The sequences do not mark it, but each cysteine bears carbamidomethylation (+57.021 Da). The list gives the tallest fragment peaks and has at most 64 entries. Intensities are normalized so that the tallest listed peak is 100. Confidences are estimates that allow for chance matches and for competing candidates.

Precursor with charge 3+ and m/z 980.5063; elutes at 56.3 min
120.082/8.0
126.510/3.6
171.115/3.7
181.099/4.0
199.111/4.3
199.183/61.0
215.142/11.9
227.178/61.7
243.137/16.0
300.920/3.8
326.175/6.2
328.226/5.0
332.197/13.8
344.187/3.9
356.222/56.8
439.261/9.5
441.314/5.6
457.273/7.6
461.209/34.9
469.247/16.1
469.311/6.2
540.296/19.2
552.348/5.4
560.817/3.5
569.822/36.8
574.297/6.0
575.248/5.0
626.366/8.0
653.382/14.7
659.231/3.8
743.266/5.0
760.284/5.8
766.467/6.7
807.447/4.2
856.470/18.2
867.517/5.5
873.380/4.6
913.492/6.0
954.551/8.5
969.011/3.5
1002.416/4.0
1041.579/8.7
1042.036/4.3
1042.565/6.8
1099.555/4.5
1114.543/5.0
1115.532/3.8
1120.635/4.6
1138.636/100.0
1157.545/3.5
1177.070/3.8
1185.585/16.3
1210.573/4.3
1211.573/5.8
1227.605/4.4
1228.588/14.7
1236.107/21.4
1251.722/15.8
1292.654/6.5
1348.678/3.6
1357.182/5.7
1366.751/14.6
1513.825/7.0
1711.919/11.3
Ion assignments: 332.20 y3, 540.30 y5, 653.38 y6, 766.47 y7, 867.52 y8, 954.55 y9, 1041.58 y10, 1138.64 y11, 569.82 y11^2, 1251.72 y12, 626.37 y12^2, 1366.75 y13, 1513.83 y14, 1711.92 y16, 856.47 y16^2, 913.49 y17^2, 1042.04 y19^2, 1099.56 y20^2, 1185.59 y22^2, 1236.11 y23^2, 1292.65 y24^2, 1357.18 y25^2, 227.18 b2, 356.22 b3, 469.31 b4, 1114.54 b10, 1228.59 b11, 1120.64 y11-H2O, 560.82 y11-H2O^2, 969.01 y18-NH3^2, 1177.07 y22-NH3^2, 552.35 b5-H2O, 1210.57 b11-H2O, 199.18 a2, 328.23 a3, 441.31 a4, 171.12 internal PT-CO, 181.10 internal PT-H2O, 199.11 internal PT, 215.14 internal LT, 243.14 internal LE, 326.18 internal DLP, 344.19 internal ELT, 457.27 internal LELT, 461.21 internal PTFD, 574.30 internal PTFDL, 120.08 imm(F), 1211.57 b11-H2O iso1
Candidate: LLELTGDDEQNPTFDLPSSTILAHGQK
Estimated confidence: confident
Not ruled out: none
Formula: C128H203N33O46 | Calculated mass: 2938.4560 Da | Bond coverage: 19 of 26 | Order not fixed by the main ion series: G6-D7, E9-Q10, P12-T13, A23-H24, G25-K27

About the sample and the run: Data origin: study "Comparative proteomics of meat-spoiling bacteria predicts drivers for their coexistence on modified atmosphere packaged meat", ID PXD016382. Conditions of this sample: material: bacterial cells; medium: meat simulation medium; time: exponential growth phase. The peptides come from proteins digested with trypsin. Note that the data were acquired on Q Exactive HF-X with HCD fragmentation.